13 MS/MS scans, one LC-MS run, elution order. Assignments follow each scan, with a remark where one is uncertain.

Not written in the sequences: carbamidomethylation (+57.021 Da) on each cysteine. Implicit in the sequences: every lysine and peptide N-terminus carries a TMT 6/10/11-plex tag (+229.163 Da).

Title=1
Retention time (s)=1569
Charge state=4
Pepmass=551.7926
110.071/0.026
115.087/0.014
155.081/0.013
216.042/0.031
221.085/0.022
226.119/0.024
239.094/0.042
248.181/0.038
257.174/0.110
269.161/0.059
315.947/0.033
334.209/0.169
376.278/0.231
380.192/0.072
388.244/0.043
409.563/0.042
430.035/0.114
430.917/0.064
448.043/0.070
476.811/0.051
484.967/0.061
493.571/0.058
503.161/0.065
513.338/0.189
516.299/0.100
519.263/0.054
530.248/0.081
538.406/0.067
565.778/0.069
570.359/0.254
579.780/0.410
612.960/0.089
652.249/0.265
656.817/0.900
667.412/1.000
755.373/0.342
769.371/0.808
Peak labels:
376.278,y1
513.338,y2
257.174,y2++
570.359,y3
667.412,y4
334.209,y4++
388.244,b2
516.299,b3
530.248,b7++
579.780,b8++
656.817,b10++
769.371,b12++
155.081,int PG
226.119,int PQ
380.192,int PGPQ
110.071,H immonium
216.042,Y(ph) immonium
Best match: SAQSGY[Phospho]RVPGPQPGHK, probability 98%
Mods: phosphorylation on Y6
Share of listed intensity explained: 73%
Residues whose order the peaks leave open: S1-A2, S4-R7, P9-G10, P11-Q12

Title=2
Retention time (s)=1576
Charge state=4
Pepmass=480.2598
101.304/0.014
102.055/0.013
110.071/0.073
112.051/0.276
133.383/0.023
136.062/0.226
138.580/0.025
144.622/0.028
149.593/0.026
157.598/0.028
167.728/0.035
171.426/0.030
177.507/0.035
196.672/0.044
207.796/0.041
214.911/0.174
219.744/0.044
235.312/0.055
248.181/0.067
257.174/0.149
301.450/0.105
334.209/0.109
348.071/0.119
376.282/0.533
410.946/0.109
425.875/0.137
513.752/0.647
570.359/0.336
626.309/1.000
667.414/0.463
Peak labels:
376.282,y1
257.174,y2++
570.359,y3
667.414,y4
334.209,y4++
513.752,b7++
626.309,b9++
110.071,H immonium
Best match: SGY[Phospho]RVPGPQPGHK, probability 75%

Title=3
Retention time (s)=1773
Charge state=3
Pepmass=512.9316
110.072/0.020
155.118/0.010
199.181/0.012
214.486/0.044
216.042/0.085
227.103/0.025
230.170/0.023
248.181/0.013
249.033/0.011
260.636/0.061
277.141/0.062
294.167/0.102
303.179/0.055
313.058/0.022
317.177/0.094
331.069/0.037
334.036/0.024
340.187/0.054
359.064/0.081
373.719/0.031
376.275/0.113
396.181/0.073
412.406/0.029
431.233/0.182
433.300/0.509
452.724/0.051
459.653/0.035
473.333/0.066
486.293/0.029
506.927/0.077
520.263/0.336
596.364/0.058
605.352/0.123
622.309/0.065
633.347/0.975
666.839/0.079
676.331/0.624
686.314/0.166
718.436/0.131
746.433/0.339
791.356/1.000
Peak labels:
376.275,y1
433.300,y2
676.331,y3
791.356,y4
396.181,y4++
506.927,parent-NH3+++
331.069,int DY[Phospho]-CO
359.064,int DY[Phospho]
216.042,Y(ph) immonium
230.170,tag ion
Best match: ILSSDDY[Phospho]GK at M+1, probability 80%

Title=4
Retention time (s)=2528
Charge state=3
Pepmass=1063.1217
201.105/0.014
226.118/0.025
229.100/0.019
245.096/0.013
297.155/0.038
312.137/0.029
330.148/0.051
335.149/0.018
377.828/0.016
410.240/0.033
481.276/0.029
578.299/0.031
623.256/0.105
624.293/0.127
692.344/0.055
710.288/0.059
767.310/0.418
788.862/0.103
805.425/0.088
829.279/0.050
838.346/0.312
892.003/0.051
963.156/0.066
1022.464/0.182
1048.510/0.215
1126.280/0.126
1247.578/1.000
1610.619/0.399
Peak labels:
335.149,y2
623.256,y6
710.288,y7
767.310,y8
838.346,y9
1022.464,y11
1247.578,y14
624.293,y14++
788.862,y17++
578.299,b4
692.344,b5
805.425,b6
1048.510,b9
1610.619,b13
201.105,int PM-CO
226.118,int PGA
229.100,int PM
245.096,int M[Oxidation]P
297.155,int PGAA
312.137,int PMT-H2O
330.148,int PMT
410.240,int PGAAL
481.276,int PGAALA
Best match: SSSSNLGADDGY[Phospho]M[Oxidation]PMTPGAALAGSGSGSCR at M+1, probability 80%; SSSSNLGADDGYM[Oxidation]PMT[Phospho]PGAALAGSGSGSCR at M+1, probability 10%
Same sequence; the site is what is uncertain.

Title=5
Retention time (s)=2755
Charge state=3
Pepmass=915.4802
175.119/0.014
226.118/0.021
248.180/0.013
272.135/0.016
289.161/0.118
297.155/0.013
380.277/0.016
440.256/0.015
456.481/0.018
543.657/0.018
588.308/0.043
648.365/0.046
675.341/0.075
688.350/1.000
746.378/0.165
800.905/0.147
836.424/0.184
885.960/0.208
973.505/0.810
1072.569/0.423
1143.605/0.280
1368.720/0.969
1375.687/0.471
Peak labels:
175.119,y1
289.161,y2
588.308,y5
675.341,y6
746.378,y7
973.505,y10
1072.569,y11
1143.605,y12
1368.720,y14
1375.687,b7
688.350,b7++
800.905,b9++
836.424,b10++
885.960,b11++
272.135,y2-NH3
226.118,int PQ
297.155,int PQA
Best match: KTVTY[Phospho]EDPQAVGGLASALDNR at M+1, probability 90%
Mods: phosphorylation on Y5
Share of listed intensity explained: 98%
Residues whose order the peaks leave open: K1-D7, P8-Q9, G12-L14, A17-D19

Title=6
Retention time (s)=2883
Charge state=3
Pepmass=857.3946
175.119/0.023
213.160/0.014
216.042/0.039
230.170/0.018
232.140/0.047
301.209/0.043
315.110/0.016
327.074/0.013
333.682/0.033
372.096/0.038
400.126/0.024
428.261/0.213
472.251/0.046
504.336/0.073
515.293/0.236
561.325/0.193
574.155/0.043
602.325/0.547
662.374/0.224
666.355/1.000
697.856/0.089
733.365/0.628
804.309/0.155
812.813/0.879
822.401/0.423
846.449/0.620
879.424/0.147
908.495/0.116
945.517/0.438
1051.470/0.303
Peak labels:
175.119,y1
232.140,y2
428.261,y4
515.293,y5
602.325,y6
733.365,y7
846.449,y8
945.517,y9
301.209,b1
561.325,b3
662.374,b4
822.401,b5
879.424,b6
1051.470,b8
213.160,int VL
372.096,int QY[Phospho]
574.155,int SDQY[Phospho]
216.042,Y(ph) immonium
230.170,tag ion
Best match: APYTCGGDSDQY[Phospho]VLMSSPVGR at M+1, probability 75%; APYTCGGDS[Phospho]DQYVLMSSPVGR at M+1, probability 15%
Same sequence; the site is what is uncertain.

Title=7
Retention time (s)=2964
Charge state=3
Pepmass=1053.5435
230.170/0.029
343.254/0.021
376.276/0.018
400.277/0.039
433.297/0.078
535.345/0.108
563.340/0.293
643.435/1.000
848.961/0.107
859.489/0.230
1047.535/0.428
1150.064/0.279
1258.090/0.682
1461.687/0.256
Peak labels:
376.276,y1
433.297,y2
643.435,y4
1461.687,y10
1150.064,y18++
343.254,b1
400.277,b2
563.340,b3
859.489,b6
848.961,b14++
1258.090,b20++
535.345,a3
1047.535,parent-NH3+++
230.170,tag ion
Best match: LGYPQAPPSGLERTPYEAY[Phospho]DPIGK at M+1, probability 65%; LGYPQAPPSGLERTPY[Phospho]EAYDPIGK at M+1, probability 25%
Same sequence; the site is what is uncertain.

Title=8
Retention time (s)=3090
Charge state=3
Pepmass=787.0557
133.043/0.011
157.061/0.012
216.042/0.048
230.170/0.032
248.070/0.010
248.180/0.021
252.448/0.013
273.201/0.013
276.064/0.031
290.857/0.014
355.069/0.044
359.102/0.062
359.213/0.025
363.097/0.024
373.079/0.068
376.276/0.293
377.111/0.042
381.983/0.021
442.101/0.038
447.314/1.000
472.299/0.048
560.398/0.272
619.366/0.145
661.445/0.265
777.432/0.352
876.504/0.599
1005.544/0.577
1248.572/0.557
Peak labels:
376.276,y1
447.314,y2
560.398,y3
661.445,y4
359.213,b1
472.299,b2
619.366,b3
777.432,b5
876.504,b6
1005.544,b7
1248.572,b8
248.070,int SC
276.064,int CD
355.069,int EY[Phospho]-H2O
359.102,int CDT-H2O
363.097,int SCD
373.079,int EY[Phospho]
377.111,int CDT
133.043,C(cam) immonium
216.042,Y(ph) immonium
230.170,tag ion
Best match: EIFTGVEY[Phospho]SSCDTIAK at M+1, probability 75%; EIFTGVEYSS[Phospho]CDTIAK at M+1, probability 15%; EIFTGVEYS[Phospho]SCDTIAK at M+1, probability 10%
Same sequence; the site is what is uncertain.

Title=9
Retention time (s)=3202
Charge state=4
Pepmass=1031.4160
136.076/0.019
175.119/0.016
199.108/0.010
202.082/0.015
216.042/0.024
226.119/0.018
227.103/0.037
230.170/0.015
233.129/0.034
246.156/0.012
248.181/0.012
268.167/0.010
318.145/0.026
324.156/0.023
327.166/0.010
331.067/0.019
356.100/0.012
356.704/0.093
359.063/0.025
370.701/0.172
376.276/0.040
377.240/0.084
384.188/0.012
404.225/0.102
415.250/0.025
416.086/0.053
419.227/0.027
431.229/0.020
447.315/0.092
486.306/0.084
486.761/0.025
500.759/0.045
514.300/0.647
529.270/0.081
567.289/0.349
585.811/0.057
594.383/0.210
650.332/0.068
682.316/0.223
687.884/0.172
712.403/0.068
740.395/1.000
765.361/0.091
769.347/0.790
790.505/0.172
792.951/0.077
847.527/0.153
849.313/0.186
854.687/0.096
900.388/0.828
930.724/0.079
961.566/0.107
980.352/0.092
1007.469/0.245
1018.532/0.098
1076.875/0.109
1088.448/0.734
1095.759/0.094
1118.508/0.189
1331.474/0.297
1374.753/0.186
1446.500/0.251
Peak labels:
175.119,y1
246.156,y2
404.225,y4
567.289,y5
682.316,y6
769.347,y7
900.388,y8
1088.448,y10
1331.474,y11
1446.500,y12
377.240,b1
514.300,b2
740.395,b4
370.701,b4++
419.227,b5++
500.759,b6++
529.270,b7++
585.811,b8++
650.332,b9++
765.361,b11++
854.687,b19+++
930.724,b21+++
1007.469,b15-H3PO4++
486.306,a2
712.403,a4
199.108,int PE-CO
227.103,int PE
318.145,int PYG
324.156,int PEP
331.067,int DY[Phospho]-CO
359.063,int DY[Phospho]
416.086,int DY[Phospho]G
431.229,int PYGL
136.076,Y immonium
216.042,Y(ph) immonium
230.170,tag ion
Best match: FHPEPYGLEDDQRS[Phospho]MGYDDLDY[Phospho]GMMSDYGTAR at M+2, probability 60%; FHPEPYGLEDDQRSMGY[Phospho]DDLDY[Phospho]GMMSDYGTAR at M+2, probability 35%
Same sequence; the site is what is uncertain.

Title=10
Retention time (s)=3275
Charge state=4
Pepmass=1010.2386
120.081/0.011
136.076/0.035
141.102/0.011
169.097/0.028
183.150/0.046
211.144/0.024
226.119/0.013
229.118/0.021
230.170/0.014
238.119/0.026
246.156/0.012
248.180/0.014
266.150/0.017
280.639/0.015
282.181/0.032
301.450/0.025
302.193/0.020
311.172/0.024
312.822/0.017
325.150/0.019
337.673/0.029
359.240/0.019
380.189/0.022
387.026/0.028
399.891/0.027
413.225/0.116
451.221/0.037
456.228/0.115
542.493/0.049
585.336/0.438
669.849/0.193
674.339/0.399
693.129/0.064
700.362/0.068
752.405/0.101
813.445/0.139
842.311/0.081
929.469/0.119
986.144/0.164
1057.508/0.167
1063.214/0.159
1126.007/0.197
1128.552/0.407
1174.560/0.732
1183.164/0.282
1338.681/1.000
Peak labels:
246.156,y2
359.240,y3
585.336,y5
700.362,y6
813.445,y7
1057.508,y9
1128.552,y10
1338.681,y12
669.849,y12++
674.339,b4
1174.560,b10
456.228,y8-NH3++
141.102,int AP-CO
169.097,int AP
183.150,int PL-CO
211.144,int PL
229.118,int DI
266.150,int APP
282.181,int APL
311.172,int PVN
451.221,int SSLY
136.076,Y immonium
230.170,tag ion
Best match: AEPM[Oxidation]PSASSAPPASSLYSS[Phospho]PVNSSAPLAEDIDPELAR at M+1, probability 30%; AEPM[Oxidation]PSASSAPPASSLY[Phospho]SSPVNSSAPLAEDIDPELAR at M+1, probability 25%; AEPM[Oxidation]PSASSAPPAS[Phospho]SLYSSPVNSSAPLAEDIDPELAR at M+1, probability 5%; AEPM[Oxidation]PSASSAPPASS[Phospho]LYSSPVNSSAPLAEDIDPELAR at M+1, probability 5%
Same sequence; the site is what is uncertain.

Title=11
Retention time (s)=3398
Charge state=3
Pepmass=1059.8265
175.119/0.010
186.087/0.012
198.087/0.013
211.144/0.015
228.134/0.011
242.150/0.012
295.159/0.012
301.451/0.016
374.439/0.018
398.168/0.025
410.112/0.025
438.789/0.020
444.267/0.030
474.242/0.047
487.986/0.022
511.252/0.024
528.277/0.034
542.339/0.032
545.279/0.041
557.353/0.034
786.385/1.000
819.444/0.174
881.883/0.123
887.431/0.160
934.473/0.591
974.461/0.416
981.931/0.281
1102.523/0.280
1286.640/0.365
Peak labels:
175.119,y1
474.242,y4
545.279,y5
786.385,y8
887.431,y9
974.461,y10
1102.523,y11
1286.640,y13
444.267,b2
557.353,b3
819.444,b5
934.473,b6
228.134,int IN
242.150,int LQ
Best match: VDLFDDPCY[Phospho]INTQALQSTPGSAGNQR at M+1, probability 80%; VDLFDDPCYINT[Phospho]QALQSTPGSAGNQR at M+1, probability 5%
Same sequence; the site is what is uncertain.

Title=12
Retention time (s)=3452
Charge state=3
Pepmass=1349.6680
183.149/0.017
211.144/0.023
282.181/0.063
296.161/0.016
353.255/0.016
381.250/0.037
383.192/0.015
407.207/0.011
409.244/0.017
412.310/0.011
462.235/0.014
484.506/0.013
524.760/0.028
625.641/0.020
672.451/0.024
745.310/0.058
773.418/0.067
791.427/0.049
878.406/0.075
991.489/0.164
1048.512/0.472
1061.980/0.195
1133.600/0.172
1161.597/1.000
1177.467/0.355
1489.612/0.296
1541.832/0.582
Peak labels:
407.207,y3
1177.467,y10
1489.612,y14
745.310,y14++
1061.980,y21++
878.406,b7
991.489,b8
1048.512,b9
1161.597,b10
1541.832,b14
1133.600,a10
183.149,int IP-CO
211.144,int IP
282.181,int PIA
296.161,int PTP
381.250,int IGIP
383.192,int PTPS
409.244,int PPTI
Best match: ENSGSSSIGIPIAVPTPSPPTIGPAPGSAPGSQY[Phospho]GTMTR at M+1, probability 60%

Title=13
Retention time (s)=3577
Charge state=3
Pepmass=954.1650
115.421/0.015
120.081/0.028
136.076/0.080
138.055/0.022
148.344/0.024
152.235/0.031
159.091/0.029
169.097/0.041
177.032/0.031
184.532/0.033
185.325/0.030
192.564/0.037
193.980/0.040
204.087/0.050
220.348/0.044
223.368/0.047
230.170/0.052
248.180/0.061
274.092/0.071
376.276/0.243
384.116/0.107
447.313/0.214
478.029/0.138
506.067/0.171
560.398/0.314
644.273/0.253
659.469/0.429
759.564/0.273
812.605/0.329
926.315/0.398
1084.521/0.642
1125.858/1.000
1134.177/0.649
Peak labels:
376.276,y1
447.313,y2
560.398,y3
659.469,y4
1084.521,b7
136.076,Y immonium
230.170,tag ion
Best match: TTPY[Phospho]QIACGISQGLADNTVIAK at M+1, probability 60%

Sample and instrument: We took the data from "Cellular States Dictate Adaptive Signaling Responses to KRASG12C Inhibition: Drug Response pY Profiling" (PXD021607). Material from Homo sapiens was analysed. The study asks how KRAS G12C mutant lung cancer cell lines adapt their signaling after short-term treatment with the covalent KRAS G12C inhibitor ARS-1620. Phosphotyrosine peptides from untreated and treated cell lines were enriched, TMT-multiplexed and profiled to compare signaling between epithelial and mesenchymal subtypes. Sample details: material: KRAS G12C lung cancer cell lines; genotype: KRAS G12C; extract: phosphotyrosine peptide enrichment (anti-pY-1000 and IMAC). Proteins were digested with trypsin. Acquisition instrument: Q Exactive.